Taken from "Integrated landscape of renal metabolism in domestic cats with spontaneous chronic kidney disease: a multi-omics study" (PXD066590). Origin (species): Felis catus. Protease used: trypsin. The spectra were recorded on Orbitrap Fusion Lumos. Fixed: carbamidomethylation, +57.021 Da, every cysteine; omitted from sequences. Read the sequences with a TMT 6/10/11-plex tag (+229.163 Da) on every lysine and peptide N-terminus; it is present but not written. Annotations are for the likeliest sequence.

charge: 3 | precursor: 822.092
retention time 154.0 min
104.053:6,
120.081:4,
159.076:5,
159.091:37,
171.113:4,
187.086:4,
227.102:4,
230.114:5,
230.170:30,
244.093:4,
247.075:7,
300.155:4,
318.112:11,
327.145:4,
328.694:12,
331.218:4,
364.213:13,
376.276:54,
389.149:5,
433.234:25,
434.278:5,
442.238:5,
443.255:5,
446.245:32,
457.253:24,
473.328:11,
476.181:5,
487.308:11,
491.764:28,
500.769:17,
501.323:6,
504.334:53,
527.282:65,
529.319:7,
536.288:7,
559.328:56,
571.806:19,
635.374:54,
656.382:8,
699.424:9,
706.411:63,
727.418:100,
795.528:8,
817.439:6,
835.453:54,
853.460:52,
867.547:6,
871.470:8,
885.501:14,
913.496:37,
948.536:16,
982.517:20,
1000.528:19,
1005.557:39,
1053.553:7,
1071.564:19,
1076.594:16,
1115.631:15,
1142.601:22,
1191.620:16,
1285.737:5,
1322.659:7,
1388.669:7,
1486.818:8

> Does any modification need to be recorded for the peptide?
Negative.

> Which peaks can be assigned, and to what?
104.053 immonium M; 159.076 int(SA); 159.091 immonium W; 171.113 int(GL); 230.114 int(SAA); 230.170 intact tag; 244.093 int(DAG); 247.075 int(MD); 300.155 int(GLE); 318.112 int(AMD); 331.218 b1; 376.276 y1; 389.149 int(AAMD); 446.245 b2; 487.308 y2-NH3; 504.334 y2; 559.328 b3; 635.374 y3; 656.382 b4; 699.424 a5; 706.411 y4; 727.418 b5; 817.439 y5-H2O; 835.453 y5; 885.501 a6; 913.496 b6; 948.536 y6; 982.517 b7-H2O; 1000.528 b7; 1005.557 y7; 1053.553 b8-H2O; 1071.564 b8; 1076.594 y8; 1142.601 b9; 1191.620 y9; 1322.659 y10; 1388.669 b11

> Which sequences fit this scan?
1. TDLPAWSAAMDAGLEAMQK	0.99

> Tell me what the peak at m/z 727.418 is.
The peak at m/z 727.418 belongs to b5, i.e. the first 5 residues (TDLPA), charge 1+.